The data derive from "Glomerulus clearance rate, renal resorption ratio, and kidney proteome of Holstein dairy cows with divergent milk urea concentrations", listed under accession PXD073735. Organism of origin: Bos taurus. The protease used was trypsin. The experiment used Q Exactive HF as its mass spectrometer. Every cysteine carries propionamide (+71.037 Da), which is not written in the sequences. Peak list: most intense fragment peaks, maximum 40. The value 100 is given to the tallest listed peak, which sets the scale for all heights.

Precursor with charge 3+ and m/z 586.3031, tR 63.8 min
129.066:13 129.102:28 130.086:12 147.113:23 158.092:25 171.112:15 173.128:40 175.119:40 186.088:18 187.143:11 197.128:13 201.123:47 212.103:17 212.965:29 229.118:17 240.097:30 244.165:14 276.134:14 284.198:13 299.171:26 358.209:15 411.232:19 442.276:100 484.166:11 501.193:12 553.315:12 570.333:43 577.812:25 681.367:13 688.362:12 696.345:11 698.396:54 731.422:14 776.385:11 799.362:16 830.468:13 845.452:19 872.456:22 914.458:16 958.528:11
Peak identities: 175.119 -> y1 | 442.276 -> y4 | 570.333 -> y5 | 698.396 -> y6 | 845.452 -> y7 | 958.528 -> y8 | 186.088 -> b2 | 299.171 -> b3 | 799.362 -> b7 | 553.315 -> y5-NH3 | 681.367 -> y6-NH3 | 158.092 -> a2 | 171.112 -> GL internal | 201.123 -> DL-CO internal | 229.118 -> DL internal | 276.134 -> FQ internal | 501.193 -> QQED internal
Sequence: NAIQQEDLFQQPGLR (confidence 99%)
PTMs: none
Molecular formula: C76H121N23O25
Backbone bonds with an ion: 8 of 14
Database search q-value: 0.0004
From protein: Type II inositol 1,4,5-trisphosphate 5-phosphatase (INPP5B, A0A3Q1LUU0)
Protein positions: 789-803
Species: Bos taurus
Neutral mass: 1755.887 Da